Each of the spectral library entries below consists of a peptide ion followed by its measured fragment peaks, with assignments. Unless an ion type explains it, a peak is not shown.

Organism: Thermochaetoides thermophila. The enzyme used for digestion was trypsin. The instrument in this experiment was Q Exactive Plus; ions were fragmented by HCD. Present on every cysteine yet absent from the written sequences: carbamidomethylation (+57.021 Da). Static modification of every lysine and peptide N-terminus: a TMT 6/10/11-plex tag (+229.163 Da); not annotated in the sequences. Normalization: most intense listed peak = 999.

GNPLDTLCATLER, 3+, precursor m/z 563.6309
133.043 (56) (immonium C(cam))
175.118 (130) (y(1))
187.144 (59) (int. TL-CO)
199.071 (23) (int. DT-H2O)
204.079 (29) (int. CA-CO)
215.138 (24) (int. TL)
217.082 (26) (int. DT)
230.169 (44) (intact tag)
232.074 (22) (int. CA)
287.135 (22) (y(2)-NH3)
304.161 (45) (y(2))
315.110 (24) (int. CAT-H2O)
326.170 (54) (int. PLD)
333.122 (34) (int. CAT)
373.238 (39) (a(2))
401.233 (999) (b(2))
417.244 (56) (y(3))
498.286 (36) (b(3))
518.292 (175) (y(4))
583.373 (35) (a(4))
589.329 (306) (y(5))
611.370 (145) (b(4))
726.397 (395) (b(5))
731.347 (34) (y(6)-H2O)
732.336 (51) (y(6)-NH3)
749.359 (826) (y(6))
809.434 (199) (b(6)-H2O)
827.444 (283) (b(6))
862.442 (131) (y(7))
940.530 (59) (b(7))
963.490 (132) (y(8))
1060.506 (59) (y(9)-H2O)
1078.517 (306) (y(9))
Certainty: 99%

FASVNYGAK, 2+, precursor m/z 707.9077
230.170 (999) (intact tag)
349.243 (233) (a(1))
376.275 (446) (y(1))
377.237 (488) (b(1))
420.280 (97) (a(2))
447.312 (143) (y(2))
448.275 (385) (b(2))
504.333 (459) (y(3))
507.311 (72) (a(3))
517.297 (41) (b(3)-H2O)
535.307 (448) (b(3))
606.381 (122) (a(4))
616.365 (81) (b(4)-H2O)
634.375 (314) (b(4))
667.397 (338) (y(4))
698.903 (127) (prec-H2O(2+))
699.397 (360) (prec-NH3(2+))
720.426 (44) (a(5))
748.418 (422) (b(5))
764.414 (61) (y(5)-NH3)
781.439 (530) (y(5))
880.510 (181) (y(6))
883.488 (99) (a(6))
911.481 (238) (b(6))
967.540 (397) (y(7))
1038.577 (446) (y(8))
Certainty: 99%

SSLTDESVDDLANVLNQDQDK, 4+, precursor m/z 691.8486
230.170 (385) (intact tag)
245.076 (149) (int. DE)
285.155 (149) (int. ANV)
376.275 (735) (y(1))
491.301 (506) (y(2))
517.317 (389) (b(3))
602.328 (133) (y(3)-NH3)
618.363 (513) (b(4))
619.361 (606) (y(3))
733.395 (999) (b(5))
734.388 (833) (y(4))
845.413 (146) (y(5)-NH3)
862.437 (906) (b(6))
931.456 (720) (b(7)-H2O)
949.465 (688) (b(7))
976.487 (623) (y(6))
1071.560 (256) (y(7)-H2O)
1089.571 (395) (y(7))
1278.588 (260) (b(10))
Certainty: 99%